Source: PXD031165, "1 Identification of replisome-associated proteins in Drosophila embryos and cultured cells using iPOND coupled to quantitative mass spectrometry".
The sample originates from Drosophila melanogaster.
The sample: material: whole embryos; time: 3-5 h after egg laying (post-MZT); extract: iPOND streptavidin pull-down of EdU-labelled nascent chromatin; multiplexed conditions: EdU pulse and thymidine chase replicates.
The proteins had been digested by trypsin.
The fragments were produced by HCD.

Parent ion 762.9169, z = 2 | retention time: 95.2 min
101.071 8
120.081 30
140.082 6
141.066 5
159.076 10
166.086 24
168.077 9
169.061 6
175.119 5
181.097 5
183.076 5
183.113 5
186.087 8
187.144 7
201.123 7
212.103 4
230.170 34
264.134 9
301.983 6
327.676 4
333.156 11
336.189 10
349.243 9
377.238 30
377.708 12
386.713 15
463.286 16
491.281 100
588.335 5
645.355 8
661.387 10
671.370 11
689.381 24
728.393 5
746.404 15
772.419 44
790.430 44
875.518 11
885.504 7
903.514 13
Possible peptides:
* [TMT6plex]-FNPTTLLSAQGF [very strong]
Modified residues: a TMT 6/10/11-plex tag on the N-terminus | Calculated mass: 1523.8187 Da | Precursor error: +0.4 ppm | Matched intensity: 79% | Cleavages seen: 7 of 11 | Protein's organism: Drosophila melanogaster | Precursor neutral mass: 1523.819 Da | Order not shown by the fragments: L7-G11
Fragment annotation:
101.071 8 imm. Q
120.081 30 imm. F
140.082 6 unassigned
141.066 5 internal SA-H2O
159.076 10 internal SA
166.086 24 y_1
168.077 9 unassigned
169.061 6 unassigned
175.119 5 unassigned
181.097 5 unassigned
183.076 5 unassigned
183.113 5 internal LS-H2O
186.087 8 internal QG
187.144 7 unassigned
201.123 7 internal LS
212.103 4 internal NP
230.170 34 tag ion
264.134 9 unassigned
301.983 6 unassigned
327.676 4 unassigned
333.156 11 y_3-H2O
336.189 10 unassigned
349.243 9 a_1
377.238 30 b_1
377.708 12 unassigned
386.713 15 unassigned
463.286 16 a_2
491.281 100 b_2
588.335 5 b_3
645.355 8 unassigned
661.387 10 a_4
671.370 11 b_4-H2O
689.381 24 b_4
728.393 5 unassigned
746.404 15 unassigned
772.419 44 b_5-H2O
790.430 44 b_5
875.518 11 a_6
885.504 7 b_6-H2O
903.514 13 b_6